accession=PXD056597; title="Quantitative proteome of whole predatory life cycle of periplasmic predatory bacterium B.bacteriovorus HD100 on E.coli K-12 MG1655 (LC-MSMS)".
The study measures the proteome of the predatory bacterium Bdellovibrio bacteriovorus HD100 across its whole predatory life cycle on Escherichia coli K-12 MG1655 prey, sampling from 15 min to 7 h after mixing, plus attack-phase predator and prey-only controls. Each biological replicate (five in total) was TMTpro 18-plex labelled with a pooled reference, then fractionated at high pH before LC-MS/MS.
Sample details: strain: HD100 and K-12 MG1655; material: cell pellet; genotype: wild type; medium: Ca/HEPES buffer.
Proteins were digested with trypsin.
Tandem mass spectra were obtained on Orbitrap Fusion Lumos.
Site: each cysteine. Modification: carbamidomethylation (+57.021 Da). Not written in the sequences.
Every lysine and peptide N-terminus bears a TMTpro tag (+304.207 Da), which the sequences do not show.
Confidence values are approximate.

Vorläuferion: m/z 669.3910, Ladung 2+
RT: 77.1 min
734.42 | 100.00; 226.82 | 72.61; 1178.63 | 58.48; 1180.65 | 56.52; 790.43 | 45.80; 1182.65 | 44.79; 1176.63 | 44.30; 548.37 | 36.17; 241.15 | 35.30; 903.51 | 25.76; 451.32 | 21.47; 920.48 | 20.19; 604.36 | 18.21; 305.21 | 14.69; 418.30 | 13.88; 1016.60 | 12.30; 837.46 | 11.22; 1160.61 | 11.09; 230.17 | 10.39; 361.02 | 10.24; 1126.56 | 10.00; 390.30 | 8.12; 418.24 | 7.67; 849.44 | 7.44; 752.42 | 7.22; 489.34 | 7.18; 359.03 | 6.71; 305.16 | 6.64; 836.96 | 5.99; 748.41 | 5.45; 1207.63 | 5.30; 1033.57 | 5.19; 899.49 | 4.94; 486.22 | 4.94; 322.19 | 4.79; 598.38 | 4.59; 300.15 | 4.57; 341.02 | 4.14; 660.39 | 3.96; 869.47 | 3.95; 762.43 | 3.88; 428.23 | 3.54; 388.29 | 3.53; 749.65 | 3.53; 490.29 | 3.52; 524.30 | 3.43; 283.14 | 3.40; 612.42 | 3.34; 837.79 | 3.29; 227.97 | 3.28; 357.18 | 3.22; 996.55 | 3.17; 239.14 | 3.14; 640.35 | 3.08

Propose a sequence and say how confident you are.
LADGEILFR (0.99)

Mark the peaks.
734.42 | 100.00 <y6>; 226.82 | 72.61 <none>; 1178.63 | 58.48 <none>; 1180.65 | 56.52 <none>; 790.43 | 45.80 <b5>; 1182.65 | 44.79 <none>; 1176.63 | 44.30 <none>; 548.37 | 36.17 <none>; 241.15 | 35.30 <none>; 903.51 | 25.76 <b6>; 451.32 | 21.47 <none>; 920.48 | 20.19 <y8>; 604.36 | 18.21 <b3>; 305.21 | 14.69 <intact tag>; 418.30 | 13.88 <b1>; 1016.60 | 12.30 <b7>; 837.46 | 11.22 <none>; 1160.61 | 11.09 <none>; 230.17 | 10.39 <none>; 361.02 | 10.24 <none>; 1126.56 | 10.00 <none>; 390.30 | 8.12 <a1>; 418.24 | 7.67 <y3-NH3>; 849.44 | 7.44 <y7>; 752.42 | 7.22 <none>; 489.34 | 7.18 <b2>; 359.03 | 6.71 <none>; 305.16 | 6.64 <y2-NH3>; 836.96 | 5.99 <none>; 748.41 | 5.45 <none>; 1207.63 | 5.30 <none>; 1033.57 | 5.19 <none>; 899.49 | 4.94 <none>; 486.22 | 4.94 <none>; 322.19 | 4.79 <y2>; 598.38 | 4.59 <none>; 300.15 | 4.57 <internal GEI>; 341.02 | 4.14 <none>; 660.39 | 3.96 <precursor-H2O 2+>; 869.47 | 3.95 <none>; 762.43 | 3.88 <a5>; 428.23 | 3.54 <none>; 388.29 | 3.53 <none>; 749.65 | 3.53 <none>; 490.29 | 3.52 <none>; 524.30 | 3.43 <none>; 283.14 | 3.40 <none>; 612.42 | 3.34 <none>; 837.79 | 3.29 <none>; 227.97 | 3.28 <none>; 357.18 | 3.22 <none>; 996.55 | 3.17 <none>; 239.14 | 3.14 <none>; 640.35 | 3.08 <none>

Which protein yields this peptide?
Probable cyclic nucleotide binding protein (Bd3208, Q6MIF1), residues 52 to 60.

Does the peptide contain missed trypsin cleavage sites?
No.